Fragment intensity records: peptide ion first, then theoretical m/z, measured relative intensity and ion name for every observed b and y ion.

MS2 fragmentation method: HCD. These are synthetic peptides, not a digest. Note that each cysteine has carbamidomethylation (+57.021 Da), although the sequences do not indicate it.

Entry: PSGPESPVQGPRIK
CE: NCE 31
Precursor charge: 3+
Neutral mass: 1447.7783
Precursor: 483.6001
mass  Height  Annotation
147.113  5  y1
185.092  14  b2
242.114  6  b3
257.179  1  y4(2+)
260.197  2  y2
285.690  5  y5(2+)
339.166  2  b4
349.719  3  y6(2+)
399.253  2  y7(2+)
416.298  1  y3
447.780  14  y8(2+)
468.209  12  b5
491.296  14  y9(2+)
513.351  19  y4
555.241  66  b6
555.817  2  y10(2+)
570.372  81  y5
595.302  3  b12(2+)
604.343  22  y11(2+)
632.854  28  y12(2+)
651.844  1  b13(2+)
652.294  5  b7
676.370  38  y13(2+)
698.431  100  y6
751.362  12  b8
797.499  14  y7
894.552  43  y8
981.584  16  y9
1110.627  6  y10

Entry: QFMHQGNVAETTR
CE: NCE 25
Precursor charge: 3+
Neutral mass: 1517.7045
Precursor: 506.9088
mass  Height  Annotation
175.119  5  y1
253.632  1  y4(2+)
276.134  4  b2
276.167  3  y2
289.151  5  y5(2+)
336.650  1  b5(2+)
338.685  3  y6(2+)
365.160  1  b6(2+)
377.214  24  y3
395.706  1  y7(2+)
407.175  1  b3
422.182  11  b7(2+)
471.716  8  b8(2+)
488.246  10  y9(2+)
506.257  100  y4
507.235  9  b9(2+)
544.234  2  b4
556.776  6  y10(2+)
571.756  1  b10(2+)
577.294  89  y5
622.296  13  y11(2+)
672.292  1  b5
676.362  13  y6
695.830  7  y12(2+)
729.314  2  b6
790.405  4  y7
843.357  8  b7
847.427  7  y8
942.425  2  b8
975.485  3  y9
1013.462  1  b9

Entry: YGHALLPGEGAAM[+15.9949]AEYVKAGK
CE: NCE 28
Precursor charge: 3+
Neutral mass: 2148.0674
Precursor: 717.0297
mass  Height  Annotation
147.113  7  y1
204.134  15  y2
275.171  24  y3
358.151  37  b3
403.266  21  y4
405.219  3  b8(2+)
429.188  27  b4
433.243  6  y8(2+)
469.740  5  b9(2+)
498.251  44  b10(2+)
502.335  13  y5
506.760  23  y9(2+)
533.769  29  b11(2+)
542.272  64  b5
542.279  64  y10(2+)
569.288  21  b12(2+)
577.797  7  y11(2+)
606.308  12  y12(2+)
642.806  15  b13(2+)
655.356  90  b6
665.398  24  y6
678.324  4  b14(2+)
699.340  10  y14(2+)
742.846  7  b15(2+)
747.867  100  y15(2+)
794.441  28  y7
804.409  26  y16(2+)
824.377  3  b16(2+)
860.951  11  y17(2+)
865.478  47  y8
873.911  4  b17(2+)
896.469  16  y18(2+)
938.473  11  b9
995.495  12  b10
1012.513  24  y9
1066.532  14  b11
1083.550  15  y10
1137.569  10  b12
1211.609  5  y12

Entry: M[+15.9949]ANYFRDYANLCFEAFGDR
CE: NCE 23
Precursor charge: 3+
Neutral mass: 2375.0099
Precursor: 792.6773
mass  Height  Annotation
175.119  8  y1
219.080  19  b2
290.146  3  y2
333.123  8  b3
347.167  20  y3
421.196  9  y7(2+)
457.695  5  b7(2+)
494.236  29  y4
496.186  6  b4
501.211  21  y8(2+)
539.227  12  b8(2+)
557.753  13  y9(2+)
565.273  43  y5
574.745  21  b9(2+)
614.774  8  y10(2+)
631.767  87  b10(2+)
643.254  2  b5
650.293  2  y11(2+)
688.309  55  b11(2+)
694.315  59  y6
768.324  19  b12(2+)
841.384  95  y7
841.858  2  b13(2+)
867.389  5  y14(2+)
906.379  11  b14(2+)
914.383  4  b7
940.923  15  y15(2+)
941.898  12  b15(2+)
1001.415  100  y8
1022.455  18  y16(2+)
1077.446  7  b8
1079.476  33  y17(2+)
1114.499  19  y9
1114.995  6  y18(2+)
1148.483  22  b9
1228.542  14  y10
1262.526  21  b10
1299.579  5  y11
1375.610  21  b11
1535.641  5  b12